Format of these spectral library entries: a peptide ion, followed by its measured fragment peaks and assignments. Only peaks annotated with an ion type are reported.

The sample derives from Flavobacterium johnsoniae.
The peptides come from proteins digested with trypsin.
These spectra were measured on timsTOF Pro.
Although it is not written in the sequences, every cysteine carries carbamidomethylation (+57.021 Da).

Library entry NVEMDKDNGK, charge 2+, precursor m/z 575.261
• 318.177 — 2 [y3]
• 518.251 — 4 [y9++]
• 561.298 — 10 [y5]
• 676.332 — 3 [y6]
• 790.348 — 5 [y7-NH3]
• 807.369 — 23 [y7]
• 832.367 — 8 [b7]
• 936.409 — 42 [y8]
• 1003.406 — 4 [b9]
• 1149.520 — 100 [p]
Chance of being right: 99%